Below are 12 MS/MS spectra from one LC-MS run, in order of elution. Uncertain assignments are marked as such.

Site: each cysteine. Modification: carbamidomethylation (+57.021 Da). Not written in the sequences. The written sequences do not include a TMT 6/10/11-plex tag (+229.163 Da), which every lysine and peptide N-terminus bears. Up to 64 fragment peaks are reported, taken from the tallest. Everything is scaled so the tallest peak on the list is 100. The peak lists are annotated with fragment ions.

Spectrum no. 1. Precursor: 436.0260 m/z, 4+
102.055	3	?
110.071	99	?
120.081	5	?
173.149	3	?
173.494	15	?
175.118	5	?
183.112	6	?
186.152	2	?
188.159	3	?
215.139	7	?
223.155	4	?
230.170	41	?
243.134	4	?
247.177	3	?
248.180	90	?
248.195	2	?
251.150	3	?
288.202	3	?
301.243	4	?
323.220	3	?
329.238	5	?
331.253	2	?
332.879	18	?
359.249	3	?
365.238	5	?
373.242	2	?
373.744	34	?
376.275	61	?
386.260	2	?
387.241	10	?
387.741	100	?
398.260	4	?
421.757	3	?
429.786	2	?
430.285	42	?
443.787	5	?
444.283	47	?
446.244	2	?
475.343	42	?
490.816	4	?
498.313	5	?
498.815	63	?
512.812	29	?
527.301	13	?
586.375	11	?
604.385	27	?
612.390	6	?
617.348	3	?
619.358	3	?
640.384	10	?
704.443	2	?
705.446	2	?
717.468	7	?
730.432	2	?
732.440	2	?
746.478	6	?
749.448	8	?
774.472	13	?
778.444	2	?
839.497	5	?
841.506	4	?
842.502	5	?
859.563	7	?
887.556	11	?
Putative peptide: none found

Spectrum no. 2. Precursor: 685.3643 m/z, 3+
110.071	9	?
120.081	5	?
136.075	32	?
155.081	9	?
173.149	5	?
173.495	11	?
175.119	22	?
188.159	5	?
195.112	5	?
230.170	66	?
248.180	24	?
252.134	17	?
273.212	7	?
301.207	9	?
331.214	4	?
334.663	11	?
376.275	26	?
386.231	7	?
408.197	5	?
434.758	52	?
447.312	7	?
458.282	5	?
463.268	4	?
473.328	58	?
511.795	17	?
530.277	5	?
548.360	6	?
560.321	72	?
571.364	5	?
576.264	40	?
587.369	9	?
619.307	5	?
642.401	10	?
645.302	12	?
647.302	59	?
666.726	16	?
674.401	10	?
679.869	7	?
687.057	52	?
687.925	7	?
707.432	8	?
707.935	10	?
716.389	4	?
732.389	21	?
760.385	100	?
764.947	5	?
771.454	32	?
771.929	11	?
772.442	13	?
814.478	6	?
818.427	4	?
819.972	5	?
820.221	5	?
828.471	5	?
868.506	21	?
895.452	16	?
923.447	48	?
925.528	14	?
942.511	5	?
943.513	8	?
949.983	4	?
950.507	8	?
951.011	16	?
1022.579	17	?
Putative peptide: no confident match

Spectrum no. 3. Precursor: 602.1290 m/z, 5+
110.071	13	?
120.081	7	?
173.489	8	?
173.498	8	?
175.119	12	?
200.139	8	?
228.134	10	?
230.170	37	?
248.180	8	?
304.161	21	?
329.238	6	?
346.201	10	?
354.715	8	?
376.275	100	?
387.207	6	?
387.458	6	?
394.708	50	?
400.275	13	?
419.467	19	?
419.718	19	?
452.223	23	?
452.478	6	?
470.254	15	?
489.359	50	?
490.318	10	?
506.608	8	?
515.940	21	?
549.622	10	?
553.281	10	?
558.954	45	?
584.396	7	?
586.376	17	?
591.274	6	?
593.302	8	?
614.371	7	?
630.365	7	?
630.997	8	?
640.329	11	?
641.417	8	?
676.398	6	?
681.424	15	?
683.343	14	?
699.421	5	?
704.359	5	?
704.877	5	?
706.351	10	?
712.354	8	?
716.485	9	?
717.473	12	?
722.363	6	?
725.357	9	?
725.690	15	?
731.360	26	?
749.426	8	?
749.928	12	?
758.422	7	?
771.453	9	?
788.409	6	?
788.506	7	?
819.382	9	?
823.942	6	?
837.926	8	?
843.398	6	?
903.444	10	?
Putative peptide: not identified

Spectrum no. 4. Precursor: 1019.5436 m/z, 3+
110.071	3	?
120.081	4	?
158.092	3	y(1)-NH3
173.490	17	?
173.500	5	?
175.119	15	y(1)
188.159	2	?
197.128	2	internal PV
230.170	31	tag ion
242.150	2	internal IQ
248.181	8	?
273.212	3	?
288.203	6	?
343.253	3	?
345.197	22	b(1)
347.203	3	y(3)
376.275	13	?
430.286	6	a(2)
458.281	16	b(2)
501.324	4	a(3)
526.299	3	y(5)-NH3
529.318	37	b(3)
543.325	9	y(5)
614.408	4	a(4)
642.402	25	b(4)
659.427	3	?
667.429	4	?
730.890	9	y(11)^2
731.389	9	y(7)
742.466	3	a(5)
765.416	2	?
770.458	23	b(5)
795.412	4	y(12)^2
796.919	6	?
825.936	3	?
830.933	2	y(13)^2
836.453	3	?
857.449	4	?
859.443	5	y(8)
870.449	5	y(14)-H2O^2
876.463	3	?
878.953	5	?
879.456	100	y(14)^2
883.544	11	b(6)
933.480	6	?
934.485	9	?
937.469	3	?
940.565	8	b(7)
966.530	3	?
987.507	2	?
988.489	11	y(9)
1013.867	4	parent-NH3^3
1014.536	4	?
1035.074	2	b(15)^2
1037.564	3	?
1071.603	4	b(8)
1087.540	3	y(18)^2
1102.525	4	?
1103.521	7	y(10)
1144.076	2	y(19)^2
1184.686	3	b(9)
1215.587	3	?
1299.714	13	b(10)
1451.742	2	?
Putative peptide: DLAIQLGMLDPAEKDEQGMPVTAR
Match probability: 0.99
Elemental formula: C126[13C]8H224N32[15N]2O42S2

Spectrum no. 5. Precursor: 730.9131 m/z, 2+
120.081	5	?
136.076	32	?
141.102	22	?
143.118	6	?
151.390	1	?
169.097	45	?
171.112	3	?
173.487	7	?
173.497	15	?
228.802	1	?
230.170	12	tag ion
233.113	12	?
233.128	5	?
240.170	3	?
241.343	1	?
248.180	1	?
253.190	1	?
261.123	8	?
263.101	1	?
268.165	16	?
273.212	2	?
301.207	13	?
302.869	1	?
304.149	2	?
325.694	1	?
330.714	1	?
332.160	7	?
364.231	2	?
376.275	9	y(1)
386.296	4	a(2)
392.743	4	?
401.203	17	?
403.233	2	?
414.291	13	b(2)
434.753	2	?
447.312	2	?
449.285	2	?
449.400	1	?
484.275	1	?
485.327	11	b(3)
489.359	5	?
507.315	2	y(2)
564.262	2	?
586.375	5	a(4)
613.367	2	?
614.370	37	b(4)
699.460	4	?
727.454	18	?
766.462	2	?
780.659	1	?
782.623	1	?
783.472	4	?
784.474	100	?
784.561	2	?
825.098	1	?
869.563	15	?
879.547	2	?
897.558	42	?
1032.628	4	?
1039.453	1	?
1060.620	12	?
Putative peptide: LAAENPEMK
Match probability: 0.50
Could also be: none of these, 0.50

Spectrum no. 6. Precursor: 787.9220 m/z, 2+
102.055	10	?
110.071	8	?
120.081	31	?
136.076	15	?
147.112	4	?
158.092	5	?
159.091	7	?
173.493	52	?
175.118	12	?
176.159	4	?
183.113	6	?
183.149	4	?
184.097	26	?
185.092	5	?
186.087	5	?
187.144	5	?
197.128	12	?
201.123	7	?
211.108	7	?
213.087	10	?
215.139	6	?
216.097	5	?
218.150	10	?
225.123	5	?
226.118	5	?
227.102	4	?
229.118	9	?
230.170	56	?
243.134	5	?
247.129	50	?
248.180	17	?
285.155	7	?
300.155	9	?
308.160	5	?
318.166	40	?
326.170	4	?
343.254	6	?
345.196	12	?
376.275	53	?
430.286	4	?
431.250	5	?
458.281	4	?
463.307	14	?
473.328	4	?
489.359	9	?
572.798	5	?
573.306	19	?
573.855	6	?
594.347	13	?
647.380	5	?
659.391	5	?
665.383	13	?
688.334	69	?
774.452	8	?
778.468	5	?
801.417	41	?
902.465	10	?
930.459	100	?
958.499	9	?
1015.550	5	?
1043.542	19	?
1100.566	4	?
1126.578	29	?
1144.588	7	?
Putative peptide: unidentified

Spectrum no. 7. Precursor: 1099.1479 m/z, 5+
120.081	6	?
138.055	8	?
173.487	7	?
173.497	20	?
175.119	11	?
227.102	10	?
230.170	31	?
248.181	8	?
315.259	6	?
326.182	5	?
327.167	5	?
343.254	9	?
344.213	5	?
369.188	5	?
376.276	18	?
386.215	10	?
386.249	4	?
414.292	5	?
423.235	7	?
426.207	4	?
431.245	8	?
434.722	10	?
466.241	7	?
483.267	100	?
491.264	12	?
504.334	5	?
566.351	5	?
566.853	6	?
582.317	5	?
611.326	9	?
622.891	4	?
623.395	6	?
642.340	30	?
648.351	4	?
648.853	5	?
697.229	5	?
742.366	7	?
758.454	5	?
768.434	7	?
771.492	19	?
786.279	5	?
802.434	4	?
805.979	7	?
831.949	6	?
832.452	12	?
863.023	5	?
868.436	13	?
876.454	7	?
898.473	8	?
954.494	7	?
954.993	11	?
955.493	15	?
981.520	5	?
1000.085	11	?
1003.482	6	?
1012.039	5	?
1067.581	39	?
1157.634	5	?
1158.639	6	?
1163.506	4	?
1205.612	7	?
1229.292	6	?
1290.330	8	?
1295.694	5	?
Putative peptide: unassigned

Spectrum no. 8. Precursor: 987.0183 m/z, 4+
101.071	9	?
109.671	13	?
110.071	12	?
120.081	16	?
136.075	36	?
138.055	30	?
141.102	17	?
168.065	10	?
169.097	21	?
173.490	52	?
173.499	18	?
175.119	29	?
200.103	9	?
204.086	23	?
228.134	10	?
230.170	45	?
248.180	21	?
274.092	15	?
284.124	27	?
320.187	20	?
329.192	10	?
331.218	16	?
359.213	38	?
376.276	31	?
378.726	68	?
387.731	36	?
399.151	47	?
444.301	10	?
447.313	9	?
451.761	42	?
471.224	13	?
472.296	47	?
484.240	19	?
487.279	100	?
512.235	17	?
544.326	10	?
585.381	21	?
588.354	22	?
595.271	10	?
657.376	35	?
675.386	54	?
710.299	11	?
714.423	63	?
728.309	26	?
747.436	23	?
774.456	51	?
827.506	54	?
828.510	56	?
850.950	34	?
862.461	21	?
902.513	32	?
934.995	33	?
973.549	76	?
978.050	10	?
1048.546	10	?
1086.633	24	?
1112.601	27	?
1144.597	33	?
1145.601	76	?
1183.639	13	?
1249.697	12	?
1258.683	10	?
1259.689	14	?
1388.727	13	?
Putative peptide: no confident match
Several fragments fit a peptide of similar m/z: GSITSVQAIYVPADDLTDPAPATTFAHLDATTVLSR [z=4] - 175.119 = y(1), 588.354 = b(4), 675.386 = b(5), 747.436 = y(7), 774.456 = b(6), 862.461 = y(8), 902.513 = b(7), 973.549 = b(8), 1086.633 = b(9), 1112.601 = y(10), 1183.639 = y(11), 1249.697 = b(10)

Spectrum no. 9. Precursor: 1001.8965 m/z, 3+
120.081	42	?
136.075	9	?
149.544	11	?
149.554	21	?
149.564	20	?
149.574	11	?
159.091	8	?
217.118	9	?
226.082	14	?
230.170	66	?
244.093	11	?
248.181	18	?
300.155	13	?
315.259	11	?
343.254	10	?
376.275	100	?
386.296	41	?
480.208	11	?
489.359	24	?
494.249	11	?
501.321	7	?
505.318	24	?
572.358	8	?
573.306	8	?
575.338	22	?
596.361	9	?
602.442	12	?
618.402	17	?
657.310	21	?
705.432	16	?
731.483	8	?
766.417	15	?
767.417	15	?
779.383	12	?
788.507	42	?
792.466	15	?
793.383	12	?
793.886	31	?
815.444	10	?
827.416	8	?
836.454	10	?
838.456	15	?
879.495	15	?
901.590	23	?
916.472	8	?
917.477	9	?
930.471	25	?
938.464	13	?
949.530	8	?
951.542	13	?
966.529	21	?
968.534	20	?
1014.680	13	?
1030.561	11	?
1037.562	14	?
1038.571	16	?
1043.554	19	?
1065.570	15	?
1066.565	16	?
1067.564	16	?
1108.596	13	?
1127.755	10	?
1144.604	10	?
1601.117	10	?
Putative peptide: unassigned
Several fragments fit a peptide of similar m/z: VATAQDDITGDGTTSNVLIIGELLK [z=3] - 376.275 = y(1), 489.359 = y(2), 501.321 = b(3), 572.358 = b(4), 602.442 = y(3), 731.483 = y(4), 788.507 = y(5), 815.444 = b(6), 901.590 = y(6), 930.471 = b(7), 1014.680 = y(7), 1043.554 = b(8), 1127.755 = y(8), 1144.604 = b(9)

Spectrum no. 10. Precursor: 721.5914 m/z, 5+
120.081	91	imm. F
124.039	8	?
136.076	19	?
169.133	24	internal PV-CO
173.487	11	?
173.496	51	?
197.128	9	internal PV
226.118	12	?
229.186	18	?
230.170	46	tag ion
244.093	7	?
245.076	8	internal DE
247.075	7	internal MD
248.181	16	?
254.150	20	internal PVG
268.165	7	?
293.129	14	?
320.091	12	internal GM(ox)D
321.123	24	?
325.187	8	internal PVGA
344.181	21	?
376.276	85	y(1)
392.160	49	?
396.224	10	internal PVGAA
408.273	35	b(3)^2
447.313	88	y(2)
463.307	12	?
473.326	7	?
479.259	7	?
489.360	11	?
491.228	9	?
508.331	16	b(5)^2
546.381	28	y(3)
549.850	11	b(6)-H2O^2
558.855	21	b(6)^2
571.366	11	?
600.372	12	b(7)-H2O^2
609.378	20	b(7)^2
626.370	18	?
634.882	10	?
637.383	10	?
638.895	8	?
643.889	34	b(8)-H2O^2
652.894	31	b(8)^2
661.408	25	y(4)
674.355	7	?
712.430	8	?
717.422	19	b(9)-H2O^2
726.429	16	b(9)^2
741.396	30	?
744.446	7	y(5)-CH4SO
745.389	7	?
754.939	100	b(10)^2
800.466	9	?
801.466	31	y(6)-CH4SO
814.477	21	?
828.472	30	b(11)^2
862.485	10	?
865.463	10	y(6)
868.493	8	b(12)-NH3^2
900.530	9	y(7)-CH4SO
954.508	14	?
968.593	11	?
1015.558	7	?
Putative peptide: KLDSLTTSFGFPVGAATLMDEVGM(ox)DVAK
Match probability: 0.85
Could also be: none of these, 0.15
Elemental formula: C152[13C]12H266N33[15N]3O49S2

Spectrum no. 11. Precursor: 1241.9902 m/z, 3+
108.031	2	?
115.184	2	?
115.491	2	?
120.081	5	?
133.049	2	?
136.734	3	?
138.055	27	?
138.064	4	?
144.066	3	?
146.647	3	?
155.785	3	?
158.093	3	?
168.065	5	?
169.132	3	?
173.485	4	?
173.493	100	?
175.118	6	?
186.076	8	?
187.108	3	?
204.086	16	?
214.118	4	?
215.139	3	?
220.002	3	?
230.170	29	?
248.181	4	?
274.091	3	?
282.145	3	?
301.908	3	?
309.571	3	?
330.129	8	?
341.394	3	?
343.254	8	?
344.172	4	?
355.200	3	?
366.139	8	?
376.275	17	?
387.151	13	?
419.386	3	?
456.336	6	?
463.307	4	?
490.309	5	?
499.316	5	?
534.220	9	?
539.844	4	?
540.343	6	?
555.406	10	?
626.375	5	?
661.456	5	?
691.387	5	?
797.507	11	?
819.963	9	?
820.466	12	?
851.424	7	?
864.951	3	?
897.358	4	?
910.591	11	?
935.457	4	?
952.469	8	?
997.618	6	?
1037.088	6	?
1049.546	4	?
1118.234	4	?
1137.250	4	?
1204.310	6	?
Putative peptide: unknown

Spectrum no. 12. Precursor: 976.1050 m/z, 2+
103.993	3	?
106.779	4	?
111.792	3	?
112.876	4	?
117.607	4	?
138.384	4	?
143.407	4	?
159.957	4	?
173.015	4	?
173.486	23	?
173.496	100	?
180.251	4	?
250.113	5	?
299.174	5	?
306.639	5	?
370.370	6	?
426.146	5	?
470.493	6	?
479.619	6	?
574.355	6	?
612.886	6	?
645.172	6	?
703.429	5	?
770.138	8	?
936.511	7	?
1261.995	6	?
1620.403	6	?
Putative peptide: not identified

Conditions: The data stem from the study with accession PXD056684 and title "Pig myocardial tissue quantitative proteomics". Sampled organism(s): Sus scrofa domesticus. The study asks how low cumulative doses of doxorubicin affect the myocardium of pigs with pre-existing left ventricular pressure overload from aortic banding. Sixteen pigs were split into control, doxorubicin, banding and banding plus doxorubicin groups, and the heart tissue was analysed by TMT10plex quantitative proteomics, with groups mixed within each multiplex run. Sample conditions: strain: Large White; material: myocardial tissue. Protease used: trypsin. Mass spectrometer: Orbitrap Fusion. Fragmentation method: HCD.